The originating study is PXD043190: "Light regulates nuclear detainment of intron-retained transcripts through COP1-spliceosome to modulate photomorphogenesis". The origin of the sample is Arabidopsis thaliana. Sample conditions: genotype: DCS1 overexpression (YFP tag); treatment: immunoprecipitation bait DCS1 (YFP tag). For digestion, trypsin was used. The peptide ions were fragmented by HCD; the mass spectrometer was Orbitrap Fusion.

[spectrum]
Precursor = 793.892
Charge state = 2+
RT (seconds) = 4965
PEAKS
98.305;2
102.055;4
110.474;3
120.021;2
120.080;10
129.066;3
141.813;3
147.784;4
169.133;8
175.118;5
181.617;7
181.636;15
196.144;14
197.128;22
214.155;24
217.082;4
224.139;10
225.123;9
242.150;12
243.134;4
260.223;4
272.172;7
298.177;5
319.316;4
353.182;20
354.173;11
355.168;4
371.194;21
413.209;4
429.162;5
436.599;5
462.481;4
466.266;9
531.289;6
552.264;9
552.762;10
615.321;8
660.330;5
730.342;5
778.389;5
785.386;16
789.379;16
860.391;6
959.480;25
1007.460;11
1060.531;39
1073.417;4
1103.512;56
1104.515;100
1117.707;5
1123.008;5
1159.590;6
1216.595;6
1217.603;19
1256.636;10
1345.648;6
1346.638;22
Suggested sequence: QIELPFEDQSQPR (prob. 0.99)
Modified residues: none
Calculated monoisotopic mass: 1585.7736 Da
Bond coverage: 7 of 12
Neutral mass: 1585.769 Da
Termini: one end was not made by the enzyme
Order not fixed by the main ion series: Q1-I2, P5-E7, Q9-Q11
Peak assignments: 175.118 [y1] | 272.172 [y2] | 615.321 [y5] | 730.342 [y6] | 1103.512 [y9] | 552.264 [y9 2+] | 1216.595 [y10] | 1345.648 [y11] | 242.150 [b2] | 371.194 [b3] | 224.139 [b2-H2O] | 225.123 [b2-NH3] | 353.182 [b3-H2O] | 466.266 [b4-H2O] | 214.155 [a2] | 785.386 [precursor-NH3 2+] | 102.055 [imm. E] | 120.080 [imm. F] | 552.762 [y9 2+ isotope]